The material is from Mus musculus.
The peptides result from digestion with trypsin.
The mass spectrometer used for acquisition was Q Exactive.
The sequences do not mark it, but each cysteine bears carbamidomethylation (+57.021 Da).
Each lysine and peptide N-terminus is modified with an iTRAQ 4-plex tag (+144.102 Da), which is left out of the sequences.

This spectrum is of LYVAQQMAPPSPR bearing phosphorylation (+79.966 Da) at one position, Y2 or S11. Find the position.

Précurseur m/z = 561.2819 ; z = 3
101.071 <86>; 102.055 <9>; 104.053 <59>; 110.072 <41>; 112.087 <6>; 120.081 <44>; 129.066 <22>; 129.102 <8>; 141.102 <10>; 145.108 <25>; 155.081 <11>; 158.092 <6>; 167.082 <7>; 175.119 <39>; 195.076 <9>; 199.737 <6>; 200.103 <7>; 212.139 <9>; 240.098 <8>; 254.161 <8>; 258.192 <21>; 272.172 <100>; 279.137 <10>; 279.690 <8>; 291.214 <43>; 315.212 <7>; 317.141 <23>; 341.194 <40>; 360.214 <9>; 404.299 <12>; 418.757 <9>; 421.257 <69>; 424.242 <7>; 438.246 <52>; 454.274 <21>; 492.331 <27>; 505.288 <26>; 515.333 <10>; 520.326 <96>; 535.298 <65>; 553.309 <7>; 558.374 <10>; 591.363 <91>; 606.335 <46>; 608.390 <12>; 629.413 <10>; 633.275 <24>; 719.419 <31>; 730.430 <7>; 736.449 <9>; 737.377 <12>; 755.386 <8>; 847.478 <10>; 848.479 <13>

LYVAQQMAPPS[Phospho]PR, modified at S11. For b(2) at 421.257, b(3) at 520.326 and b(4) at 591.363, S11 gives a match and placement on Y2 gives none.

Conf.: 0.99
Interpreted peaks: 101.07 immonium Q; 104.05 immonium M; 112.09 immonium R-NH3; 145.11 intact tag; 158.09 y(1)-NH3; 175.12 y(1); 200.10 int AQ; 254.16 y(2)-H2O; 258.19 b(1); 272.17 y(2); 317.14 y(5) 2+; 341.19 y(3)-H3PO4; 421.26 b(2); 438.25 y(4)-H3PO4; 492.33 a(3); 520.33 b(3); 535.30 y(5)-H3PO4; 591.36 b(4); 606.34 y(6)-H3PO4; 633.28 y(5); 719.42 b(5); 737.38 y(7)-H3PO4; 847.48 b(6)